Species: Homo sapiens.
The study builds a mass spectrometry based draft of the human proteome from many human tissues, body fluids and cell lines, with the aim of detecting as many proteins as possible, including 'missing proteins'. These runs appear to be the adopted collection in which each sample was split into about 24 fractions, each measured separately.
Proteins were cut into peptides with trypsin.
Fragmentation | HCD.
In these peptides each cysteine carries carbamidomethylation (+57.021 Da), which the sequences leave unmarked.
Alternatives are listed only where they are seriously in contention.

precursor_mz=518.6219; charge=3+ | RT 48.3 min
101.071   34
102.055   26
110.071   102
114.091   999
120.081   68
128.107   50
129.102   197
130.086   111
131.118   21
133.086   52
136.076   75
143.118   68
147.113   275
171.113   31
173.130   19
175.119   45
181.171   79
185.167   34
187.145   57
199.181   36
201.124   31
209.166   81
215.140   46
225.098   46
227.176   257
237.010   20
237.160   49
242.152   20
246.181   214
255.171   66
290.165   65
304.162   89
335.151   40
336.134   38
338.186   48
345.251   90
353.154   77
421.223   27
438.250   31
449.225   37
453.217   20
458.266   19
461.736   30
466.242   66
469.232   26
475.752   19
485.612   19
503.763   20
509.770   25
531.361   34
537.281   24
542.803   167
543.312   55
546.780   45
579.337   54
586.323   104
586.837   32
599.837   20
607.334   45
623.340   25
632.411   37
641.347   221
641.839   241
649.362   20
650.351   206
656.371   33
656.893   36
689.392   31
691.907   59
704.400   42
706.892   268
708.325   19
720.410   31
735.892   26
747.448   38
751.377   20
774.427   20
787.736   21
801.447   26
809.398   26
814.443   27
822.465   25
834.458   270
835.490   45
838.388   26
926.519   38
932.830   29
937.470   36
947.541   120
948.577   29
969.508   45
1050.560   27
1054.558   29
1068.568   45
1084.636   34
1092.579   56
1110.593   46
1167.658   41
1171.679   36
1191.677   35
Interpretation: [+42.0106]-VLQSHISDTSVVVK (0.99)
PTMs: acetylation on the N-terminus
Calculated monoisotopic mass: 1552.8461 Da
Explained intensity: 63%
Order not fixed by the main ion series: S7-D8, T9-V11
Peak annotations:
- 101.071: immonium Q
- 110.071: immonium H
- 114.091: a1
- 129.102: y1-H2O
- 130.086: y1-NH3
- 147.113: y1
- 173.130: y3 2+
- 201.124: int IS
- 225.098: int SH
- 227.176: a2
- 237.160: b2-H2O
- 242.152: int LQ
- 246.181: y2
- 255.171: b2
- 304.162: b5 2+
- 345.251: y3
- 353.154: int QSH
- 453.217: b8-NH3 2+
- 461.736: b8 2+
- 466.242: int LQSH
- 542.803: y10 2+
- 586.323: y11 2+
- 641.347: y12-H2O 2+
- 641.839: y12-NH3 2+
- 650.351: y12 2+
- 706.892: y13 2+
- 720.410: b6
- 834.458: y8
- 947.541: y9